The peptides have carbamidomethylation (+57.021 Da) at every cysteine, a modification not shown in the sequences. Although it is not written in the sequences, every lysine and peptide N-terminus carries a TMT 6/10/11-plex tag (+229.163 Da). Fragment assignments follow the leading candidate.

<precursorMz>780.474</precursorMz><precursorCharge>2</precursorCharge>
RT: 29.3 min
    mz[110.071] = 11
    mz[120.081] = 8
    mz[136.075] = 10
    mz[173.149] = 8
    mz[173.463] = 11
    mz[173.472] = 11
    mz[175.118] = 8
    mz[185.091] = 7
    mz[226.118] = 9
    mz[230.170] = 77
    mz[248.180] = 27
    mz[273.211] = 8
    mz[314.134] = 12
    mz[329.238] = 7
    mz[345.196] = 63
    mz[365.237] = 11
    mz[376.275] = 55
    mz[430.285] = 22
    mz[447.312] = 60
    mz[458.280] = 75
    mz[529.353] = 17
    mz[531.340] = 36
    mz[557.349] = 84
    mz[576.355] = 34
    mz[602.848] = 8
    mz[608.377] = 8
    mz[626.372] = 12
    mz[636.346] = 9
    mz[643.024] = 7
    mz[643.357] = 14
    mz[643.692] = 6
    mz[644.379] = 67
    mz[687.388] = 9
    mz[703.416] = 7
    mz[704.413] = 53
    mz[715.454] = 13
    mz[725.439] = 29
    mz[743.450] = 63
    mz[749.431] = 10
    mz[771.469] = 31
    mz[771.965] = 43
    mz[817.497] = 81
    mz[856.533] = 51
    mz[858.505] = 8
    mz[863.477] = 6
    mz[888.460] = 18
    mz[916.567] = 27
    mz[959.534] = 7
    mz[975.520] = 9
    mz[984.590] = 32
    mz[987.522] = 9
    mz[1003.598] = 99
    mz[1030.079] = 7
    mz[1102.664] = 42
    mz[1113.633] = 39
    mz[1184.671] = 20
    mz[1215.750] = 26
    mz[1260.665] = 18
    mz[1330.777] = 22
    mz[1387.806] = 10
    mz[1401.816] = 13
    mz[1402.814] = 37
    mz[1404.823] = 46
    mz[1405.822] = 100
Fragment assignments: 376.275 -> y1, 447.312 -> y2, 576.355 -> y3, 704.413 -> y4, 817.497 -> y5, 916.567 -> y6, 1003.598 -> y7, 1102.664 -> y8, 1215.750 -> y9, 608.377 -> y9^2+, 345.196 -> b1, 458.280 -> b2, 557.349 -> b3, 644.379 -> b4, 743.450 -> b5, 856.533 -> b6, 984.590 -> b7, 1113.633 -> b8, 1184.671 -> b9, 687.388 -> y4-NH3, 626.372 -> b4-H2O, 725.439 -> b5-H2O, 430.285 -> a2, 529.353 -> a3, 715.454 -> a5, 771.469 -> prec-H2O^2+, 771.965 -> prec-NH3^2+, 230.170 -> cleaved tag
Match: DLVSVLQEAK, probability 99%
Mods: only the fixed ones
Share of listed intensity explained: 69%
Bonds covered: 9 of 9
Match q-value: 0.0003
Protein: ATP-dependent RNA helicase DBP2 (DBP2, G0SFM2)
Protein positions: 492-501
Protein's organism: Chaetomium thermophilum

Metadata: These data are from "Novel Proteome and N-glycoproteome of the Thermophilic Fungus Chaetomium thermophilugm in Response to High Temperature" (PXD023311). Source species: Thermochaetoides thermophila. Protease: trypsin. MS instrument: Q Exactive Plus | fragmentation: HCD.